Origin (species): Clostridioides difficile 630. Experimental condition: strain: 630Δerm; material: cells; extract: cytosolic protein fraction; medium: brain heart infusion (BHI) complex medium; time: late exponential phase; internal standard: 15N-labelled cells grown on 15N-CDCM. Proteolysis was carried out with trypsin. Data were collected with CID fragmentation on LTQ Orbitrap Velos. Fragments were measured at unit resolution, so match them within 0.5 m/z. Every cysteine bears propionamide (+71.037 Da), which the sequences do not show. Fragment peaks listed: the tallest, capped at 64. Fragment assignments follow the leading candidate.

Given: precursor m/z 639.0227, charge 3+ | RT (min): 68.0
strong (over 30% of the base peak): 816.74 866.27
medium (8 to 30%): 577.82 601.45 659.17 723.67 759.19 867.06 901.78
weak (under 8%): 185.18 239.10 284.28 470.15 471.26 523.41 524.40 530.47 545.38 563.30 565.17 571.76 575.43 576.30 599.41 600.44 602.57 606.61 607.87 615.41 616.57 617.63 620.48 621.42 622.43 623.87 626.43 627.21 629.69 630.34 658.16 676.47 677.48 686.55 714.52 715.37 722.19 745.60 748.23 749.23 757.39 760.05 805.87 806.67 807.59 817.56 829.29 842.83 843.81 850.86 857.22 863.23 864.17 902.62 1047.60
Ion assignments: 866.27 -> y16^2+ | 816.74 -> y15^2+ | 901.78 -> y17^2+ | 759.19 -> y14^2+ | 577.82 -> y16^3+ | 723.67 -> y13^2+ | 601.45 -> y11^2+ or y17^3+ | 659.17 -> y12^2+ | 807.59 -> y15-H2O^2+ | 471.26 -> b9^2+ | 630.34 -> y6-H2O | 745.60 -> y7
Possible sequences: {"IAVDAEN[Deamidated]NLTKPALGFIK": 0.85, "IAVDAENN[Deamidated]LTKPALGFIK": 0.10}
The site of the modification is ambiguous.
Modified residues: deamidation on N7
Calculated monoisotopic mass: 1914.0462 Da
Explained intensity: 68%
Bond coverage: 8 of 17
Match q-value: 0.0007
Source protein: Glycine--tRNA ligase beta subunit (glyS, Q182B8)
Protein's organism: Clostridioides difficile
Order taken from the database: N7-L9, T10-K11, P12-K18